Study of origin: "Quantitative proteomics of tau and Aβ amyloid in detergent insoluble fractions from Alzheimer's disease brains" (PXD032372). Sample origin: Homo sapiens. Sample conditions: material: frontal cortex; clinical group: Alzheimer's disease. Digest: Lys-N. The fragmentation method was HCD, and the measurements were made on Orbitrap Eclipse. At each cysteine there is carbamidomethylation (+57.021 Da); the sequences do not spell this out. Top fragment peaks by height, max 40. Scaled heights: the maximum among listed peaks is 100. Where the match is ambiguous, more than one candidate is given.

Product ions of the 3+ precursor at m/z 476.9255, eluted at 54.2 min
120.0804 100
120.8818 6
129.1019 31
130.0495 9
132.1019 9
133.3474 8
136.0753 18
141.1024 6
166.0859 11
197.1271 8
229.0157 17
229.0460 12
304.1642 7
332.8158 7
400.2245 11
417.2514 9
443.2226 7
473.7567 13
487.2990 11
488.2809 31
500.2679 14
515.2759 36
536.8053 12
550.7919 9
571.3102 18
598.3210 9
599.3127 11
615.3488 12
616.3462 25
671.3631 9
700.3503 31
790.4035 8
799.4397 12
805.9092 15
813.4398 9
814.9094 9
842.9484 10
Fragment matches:
mz,ion
130.0495,y1-H2O
304.1642,y2
400.2245,y3-NH3
417.2514,y3
488.2809,y4
500.2679,b4
571.3102,b5
599.3127,y5-NH3
616.3462,y5
700.3503,b6
813.4398,b7
Likeliest peptide: KEIEAEIQALRQ(deam)
How sure: 98%
Calculated mass: 1427.7620 Da | Explained intensity: 30% | Bonds covered: 7 of 11 | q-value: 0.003 | Neutral mass: 1427.755 Da | Order taken from the database: K1-E4, R11-Q12